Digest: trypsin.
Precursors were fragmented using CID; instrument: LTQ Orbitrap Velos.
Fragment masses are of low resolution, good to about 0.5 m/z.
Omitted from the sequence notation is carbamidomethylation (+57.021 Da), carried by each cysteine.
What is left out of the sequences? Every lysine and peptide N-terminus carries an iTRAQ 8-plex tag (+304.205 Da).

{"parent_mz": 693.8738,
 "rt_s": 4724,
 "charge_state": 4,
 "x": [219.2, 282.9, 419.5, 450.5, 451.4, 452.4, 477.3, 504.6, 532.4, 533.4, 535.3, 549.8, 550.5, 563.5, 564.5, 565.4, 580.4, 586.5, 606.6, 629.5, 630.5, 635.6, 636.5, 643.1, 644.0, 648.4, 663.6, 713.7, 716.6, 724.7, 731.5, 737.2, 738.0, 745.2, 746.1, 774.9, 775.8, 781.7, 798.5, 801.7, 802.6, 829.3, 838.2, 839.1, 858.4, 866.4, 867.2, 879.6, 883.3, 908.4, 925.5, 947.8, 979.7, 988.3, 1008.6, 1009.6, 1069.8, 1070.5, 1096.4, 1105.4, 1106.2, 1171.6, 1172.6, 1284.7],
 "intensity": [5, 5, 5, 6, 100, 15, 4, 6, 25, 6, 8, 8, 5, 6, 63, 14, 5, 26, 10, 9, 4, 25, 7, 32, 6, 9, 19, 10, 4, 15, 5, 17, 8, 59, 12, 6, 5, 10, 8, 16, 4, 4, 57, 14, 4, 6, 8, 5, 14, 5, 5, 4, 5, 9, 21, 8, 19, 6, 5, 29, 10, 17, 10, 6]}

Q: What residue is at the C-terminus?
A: K, that is, lysine.

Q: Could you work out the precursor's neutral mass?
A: 2771.466 Da, which is the difference m/z − 1.00728 multiplied by 4.

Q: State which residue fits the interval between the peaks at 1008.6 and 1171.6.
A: Difference 163.0, in line with tyrosine (Y) (residue mass 163.1).

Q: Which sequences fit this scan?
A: NLPSYEYLYNLGDQYALK
Probability correct: 99%

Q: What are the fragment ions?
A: 282.9 (y2^2), 451.4 (y1), 452.4 (y1 isotope), 532.4 (b2), 533.4 (b2 isotope), 549.8 (y7^2), 564.5 (y2), 565.4 (y2 isotope), 586.5 (b7^2), 606.6 (y8^2), 629.5 (b3), 630.5 (b3 isotope), 635.6 (y3), 636.5 (y3 isotope), 643.1 (b8^2), 663.6 (y9^2), 716.6 (b4), 724.7 (b9^2), 745.2 (y10^2), 781.7 (b10^2), 798.5 (y4), 801.7 (y11^2), 838.2 (b11^2), 879.6 (b5), 883.3 (y12^2), 947.8 (y13^2), 988.3 (b14^2), 1008.6 (b6), 1009.6 (b6 isotope), 1069.8 (b15^2), 1105.4 (b16^2), 1171.6 (b7), 1172.6 (b7 isotope), 1284.7 (b8)

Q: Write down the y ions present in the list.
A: y1, y2, y3, y4, y7, y8, y9, y10, y11, y12 and y13.

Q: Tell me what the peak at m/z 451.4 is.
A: m/z 451.4, ion y1, the last residue (K), charge 1+.

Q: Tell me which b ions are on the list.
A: b2, b3, b4, b5, b6, b7, b8, b9, b10, b11, b14, b15 and b16.

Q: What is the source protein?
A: Dolichyl-diphosphooligosaccharide--protein glycosyltransferase subunit 1 (Rpn1, P07153, Rattus norvegicus), residues 333 to 350.